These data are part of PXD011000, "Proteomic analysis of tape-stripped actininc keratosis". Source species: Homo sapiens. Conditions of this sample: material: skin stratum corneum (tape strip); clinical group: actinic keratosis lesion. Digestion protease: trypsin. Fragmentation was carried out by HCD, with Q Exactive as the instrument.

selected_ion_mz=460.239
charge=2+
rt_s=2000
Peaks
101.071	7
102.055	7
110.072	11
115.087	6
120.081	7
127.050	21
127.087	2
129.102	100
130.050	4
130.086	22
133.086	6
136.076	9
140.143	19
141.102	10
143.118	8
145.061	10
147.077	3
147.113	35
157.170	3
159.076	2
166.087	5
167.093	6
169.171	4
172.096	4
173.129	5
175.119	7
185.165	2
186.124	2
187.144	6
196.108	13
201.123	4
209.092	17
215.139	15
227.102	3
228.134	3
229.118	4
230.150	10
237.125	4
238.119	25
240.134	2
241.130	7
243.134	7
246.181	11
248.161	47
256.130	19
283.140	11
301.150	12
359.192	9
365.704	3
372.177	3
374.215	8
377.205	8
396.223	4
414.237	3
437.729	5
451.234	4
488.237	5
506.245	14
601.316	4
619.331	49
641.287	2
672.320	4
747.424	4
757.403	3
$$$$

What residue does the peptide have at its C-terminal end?
Residue: lysine (K).

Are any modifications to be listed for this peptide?
Yes, the peptide carries carbamidomethylation on the N-terminus.

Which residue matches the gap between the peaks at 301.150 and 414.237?
The gap amounts to 113.087; the matching residue is leucine or isoleucine (L/I) at residue mass 113.084.

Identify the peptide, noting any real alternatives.
[Carbamidomethyl]-DKLEETK
Match confidence: 0.85

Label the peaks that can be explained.
147.113 y1
248.161 y2
377.205 y3
506.245 y4
619.331 y5
747.424 y6
374.215 y6 2+
301.150 b2
414.237 b3
672.320 b5
129.102 y1-H2O
130.086 y1-NH3
230.150 y2-H2O
359.192 y3-H2O
488.237 y4-H2O
601.316 y5-H2O
365.704 y6-NH3 2+
283.140 b2-H2O
396.223 b3-H2O
145.061 a1
451.234 p-H2O 2+
372.177 int LEE
102.055 Imm-E